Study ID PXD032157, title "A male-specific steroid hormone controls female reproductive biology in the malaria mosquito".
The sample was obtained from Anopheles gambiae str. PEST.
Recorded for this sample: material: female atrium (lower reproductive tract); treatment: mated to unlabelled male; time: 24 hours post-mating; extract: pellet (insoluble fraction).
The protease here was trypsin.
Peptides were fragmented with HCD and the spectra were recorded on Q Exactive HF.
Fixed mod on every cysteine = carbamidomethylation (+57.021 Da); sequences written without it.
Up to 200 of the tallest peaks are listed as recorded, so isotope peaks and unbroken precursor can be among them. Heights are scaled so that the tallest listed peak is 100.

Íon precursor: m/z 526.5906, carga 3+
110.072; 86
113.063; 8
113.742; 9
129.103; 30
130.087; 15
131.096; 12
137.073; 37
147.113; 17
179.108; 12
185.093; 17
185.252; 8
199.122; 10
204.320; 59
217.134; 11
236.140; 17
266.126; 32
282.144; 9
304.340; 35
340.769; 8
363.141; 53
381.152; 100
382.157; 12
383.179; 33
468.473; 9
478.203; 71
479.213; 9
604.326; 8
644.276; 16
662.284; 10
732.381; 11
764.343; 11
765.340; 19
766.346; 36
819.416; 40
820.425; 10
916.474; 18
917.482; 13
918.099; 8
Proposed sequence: HQDPPSPSQEQSIK
Estimated confidence: near certain, 99%
PTMs: none | Error: +1.2 ppm | Explained intensity: 62% | From protein: Plugin (AGAP009368, D2K8K7) | Position in protein: 370-383 | Protein's organism: Anopheles gambiae | Measured neutral mass: 1576.750 Da | Termini: one end was not made by the enzyme | Order not fixed by the main ion series: H1-Q2, P5-S6, E10-I13
Identified fragments:
- immonium H, 110.072
- y1-H2O, 129.103
- y1-NH3, 130.087
- y1, 147.113
- int PS, 185.093
- b2, 266.126
- int PPS, 282.144
- b3-H2O, 363.141
- b3, 381.152
- b3 isotope, 382.157
- b4, 478.203
- y5, 604.326
- b6-H2O, 644.276
- b6, 662.284
- y6, 732.381
- y7, 819.416
- y7 isotope, 820.425
- y8, 916.474
- y8 isotope, 917.482